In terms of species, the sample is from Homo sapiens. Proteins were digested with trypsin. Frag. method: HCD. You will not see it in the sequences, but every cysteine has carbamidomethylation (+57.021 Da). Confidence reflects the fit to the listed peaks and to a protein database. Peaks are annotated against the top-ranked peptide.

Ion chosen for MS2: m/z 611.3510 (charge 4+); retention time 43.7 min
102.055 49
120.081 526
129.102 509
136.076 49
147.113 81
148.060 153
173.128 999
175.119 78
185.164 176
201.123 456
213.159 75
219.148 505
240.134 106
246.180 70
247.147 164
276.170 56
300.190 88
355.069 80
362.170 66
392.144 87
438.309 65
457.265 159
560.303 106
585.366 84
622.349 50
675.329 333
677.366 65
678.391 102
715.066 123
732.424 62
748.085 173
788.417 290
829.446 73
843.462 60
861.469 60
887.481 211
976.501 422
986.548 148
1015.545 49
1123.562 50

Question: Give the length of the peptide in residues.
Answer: 22 residues in total.

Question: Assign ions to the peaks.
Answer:
147.113 → y1 +K
246.180 → y2 +V
560.303 → y5 +GQE
675.329 → y6 +N[Deamidated]
788.417 → y7 +I
887.481 → y8 +V
986.548 → y9 +V
622.349 → y11^2+ +EK
843.462 → y15^2+
1015.545 → y18^2+ +DTK
677.366 → y18^3+
715.066 → y19^3+ +L
748.085 → y20^3+ +V
201.123 → b2 +SL
300.190 → b3 +V
129.102 → y1-H2O
173.128 → a2
185.164 → int(LV-CO)
213.159 → int(LV)
457.265 → int(LTIE)
102.055 → immonium E

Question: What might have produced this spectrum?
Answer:
  SLVLDTKDLTIEKVVIN[Deamidated]GQEVK	0.98

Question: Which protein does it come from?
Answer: Leukotriene A-4 hydrolase (LTA4H, P09960), residues 52 to 73.

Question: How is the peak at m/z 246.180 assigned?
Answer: The ion y2 gives the peak at m/z 246.180; it corresponds to the last 2 residues (VK), charge 1+.

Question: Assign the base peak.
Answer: The peak at m/z 173.128 comes from a2, that is, the first 2 residues (SL), charge 1+, minus CO.

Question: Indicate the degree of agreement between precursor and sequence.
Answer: Error +4.9 ppm vs. calculated m/z 611.3480.